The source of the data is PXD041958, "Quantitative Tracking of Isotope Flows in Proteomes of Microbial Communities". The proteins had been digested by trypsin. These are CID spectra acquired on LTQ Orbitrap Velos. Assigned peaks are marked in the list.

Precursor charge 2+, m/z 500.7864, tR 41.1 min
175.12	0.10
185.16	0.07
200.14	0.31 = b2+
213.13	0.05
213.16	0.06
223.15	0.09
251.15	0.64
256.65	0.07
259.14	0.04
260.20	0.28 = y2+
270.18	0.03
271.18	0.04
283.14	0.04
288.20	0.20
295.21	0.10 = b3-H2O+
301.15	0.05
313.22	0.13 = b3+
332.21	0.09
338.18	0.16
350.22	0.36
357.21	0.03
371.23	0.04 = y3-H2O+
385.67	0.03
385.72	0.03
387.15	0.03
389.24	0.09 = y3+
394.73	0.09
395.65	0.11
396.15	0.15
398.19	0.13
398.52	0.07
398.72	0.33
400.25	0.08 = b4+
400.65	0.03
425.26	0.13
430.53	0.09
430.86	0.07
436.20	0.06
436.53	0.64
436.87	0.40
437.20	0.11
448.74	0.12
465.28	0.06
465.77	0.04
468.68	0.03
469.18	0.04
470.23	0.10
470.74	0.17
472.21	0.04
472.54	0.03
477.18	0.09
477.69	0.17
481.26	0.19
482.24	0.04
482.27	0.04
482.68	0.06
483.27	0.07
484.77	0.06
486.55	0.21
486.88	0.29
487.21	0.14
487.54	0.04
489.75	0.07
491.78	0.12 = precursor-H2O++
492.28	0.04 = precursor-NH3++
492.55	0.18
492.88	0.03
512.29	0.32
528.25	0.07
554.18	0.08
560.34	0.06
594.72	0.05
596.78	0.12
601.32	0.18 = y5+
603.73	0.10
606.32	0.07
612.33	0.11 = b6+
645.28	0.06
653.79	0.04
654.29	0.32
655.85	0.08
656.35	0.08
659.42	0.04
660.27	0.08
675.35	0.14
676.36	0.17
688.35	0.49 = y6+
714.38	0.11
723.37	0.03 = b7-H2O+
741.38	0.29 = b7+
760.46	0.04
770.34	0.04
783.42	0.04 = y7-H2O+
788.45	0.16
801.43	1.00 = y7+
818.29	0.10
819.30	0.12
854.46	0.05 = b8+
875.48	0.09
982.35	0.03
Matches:
#1 AKLSPDELK [99%]
Mods: none | Monoisotopic mass: 999.5601 Da | Precursor error: -1.8 ppm | Bond coverage: 6 of 8 | Order not fixed by the main ion series: A1-K2, P5-D6